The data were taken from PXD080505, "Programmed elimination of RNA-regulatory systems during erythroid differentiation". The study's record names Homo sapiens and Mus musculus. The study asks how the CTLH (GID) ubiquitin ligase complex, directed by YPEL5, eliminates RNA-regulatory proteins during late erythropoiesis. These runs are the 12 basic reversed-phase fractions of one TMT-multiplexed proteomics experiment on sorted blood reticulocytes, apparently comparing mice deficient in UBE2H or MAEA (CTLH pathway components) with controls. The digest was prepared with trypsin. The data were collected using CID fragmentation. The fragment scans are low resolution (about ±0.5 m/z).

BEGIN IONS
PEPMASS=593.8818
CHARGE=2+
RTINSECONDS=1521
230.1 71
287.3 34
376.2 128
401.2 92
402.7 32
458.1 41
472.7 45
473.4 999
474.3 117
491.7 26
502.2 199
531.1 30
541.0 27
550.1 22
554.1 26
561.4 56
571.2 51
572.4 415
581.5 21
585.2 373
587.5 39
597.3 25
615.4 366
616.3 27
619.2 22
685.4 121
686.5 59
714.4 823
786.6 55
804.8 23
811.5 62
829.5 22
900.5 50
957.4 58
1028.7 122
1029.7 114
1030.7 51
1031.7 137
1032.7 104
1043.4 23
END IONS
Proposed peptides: {"[+229.1629]-GNTIVPK[+229.1629]": "99%"}
Modifications: a TMT 6/10/11-plex tag on the N-terminus and a TMT 6/10/11-plex tag on K7
Calculated mass: 1185.7487 Da
Share of listed intensity explained: 74%
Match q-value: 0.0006
Source protein: Protein DOP1B (Dop1b, Q3UHQ6)
Residues: 307-313
Species: Mus musculus
Measured neutral mass: 1185.749 Da
Order taken from the database: none
Assigned peaks: 473.4 (y2), 714.4 (b5), 572.4 (y3), 585.2 (precursor-H2O++), 615.4 (b4), 502.2 (b3), 376.2 (y1), 685.4 (y4), 401.2 (b2), 811.5 (b6), 786.6 (y5), 900.5 (y6), 287.3 (b1), 616.3 (b4 isotope), 597.3 (b4-H2O)